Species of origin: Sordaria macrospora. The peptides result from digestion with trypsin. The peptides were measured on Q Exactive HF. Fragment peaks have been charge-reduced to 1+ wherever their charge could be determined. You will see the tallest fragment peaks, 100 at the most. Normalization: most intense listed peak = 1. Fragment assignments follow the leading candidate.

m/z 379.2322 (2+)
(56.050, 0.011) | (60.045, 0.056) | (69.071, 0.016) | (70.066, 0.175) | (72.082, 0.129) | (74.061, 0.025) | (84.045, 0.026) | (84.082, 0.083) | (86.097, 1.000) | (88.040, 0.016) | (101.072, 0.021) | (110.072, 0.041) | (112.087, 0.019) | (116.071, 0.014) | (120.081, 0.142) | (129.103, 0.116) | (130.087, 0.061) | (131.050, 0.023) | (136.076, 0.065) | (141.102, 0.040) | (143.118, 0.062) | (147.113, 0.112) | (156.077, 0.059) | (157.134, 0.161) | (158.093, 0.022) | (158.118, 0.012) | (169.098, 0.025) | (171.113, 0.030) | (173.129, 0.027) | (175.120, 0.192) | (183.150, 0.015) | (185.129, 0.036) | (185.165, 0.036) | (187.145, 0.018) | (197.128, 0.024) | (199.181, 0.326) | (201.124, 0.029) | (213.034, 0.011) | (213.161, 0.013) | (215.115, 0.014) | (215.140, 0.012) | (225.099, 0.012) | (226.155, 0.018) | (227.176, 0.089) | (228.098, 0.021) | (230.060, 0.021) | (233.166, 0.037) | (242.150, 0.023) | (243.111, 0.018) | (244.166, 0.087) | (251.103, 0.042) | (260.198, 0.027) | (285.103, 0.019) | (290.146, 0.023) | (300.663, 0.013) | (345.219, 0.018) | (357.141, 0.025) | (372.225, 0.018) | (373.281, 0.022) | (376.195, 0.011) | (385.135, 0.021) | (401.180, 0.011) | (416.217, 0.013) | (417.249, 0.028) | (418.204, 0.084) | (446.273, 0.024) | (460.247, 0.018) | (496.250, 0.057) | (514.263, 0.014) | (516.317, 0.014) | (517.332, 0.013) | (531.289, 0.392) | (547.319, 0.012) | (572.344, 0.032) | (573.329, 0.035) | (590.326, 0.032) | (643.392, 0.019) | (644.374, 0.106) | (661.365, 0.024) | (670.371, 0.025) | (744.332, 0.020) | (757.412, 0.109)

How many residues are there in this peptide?
The peptide has 7 residues.

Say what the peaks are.
175.120 -> y1, 460.247 -> y4, 531.289 -> y5, 644.374 -> y6, 227.176 -> b2, 158.093 -> y1-NH3, 514.263 -> y5-NH3, 199.181 -> a2, 143.118 -> int GL-CO, 157.134 -> int LA-CO, 171.113 -> int GL, 185.129 -> int LA, 86.097 -> immonium L/I, 88.040 -> immonium D, 112.087 -> immonium R-NH3

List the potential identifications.
#1 LLADGLR, probable

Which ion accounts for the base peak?
The ion immonium L/I gives the peak at m/z 86.097; it corresponds to the immonium ion of leucine or isoleucine.

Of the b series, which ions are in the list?
b2.

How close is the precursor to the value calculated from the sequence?
The theoretical value, m/z 379.2320, yields a relative error of +0.6 ppm.

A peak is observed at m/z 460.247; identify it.
The peak at m/z 460.247 is the ion y4, which here means the last 4 residues (DGLR), charge 1+.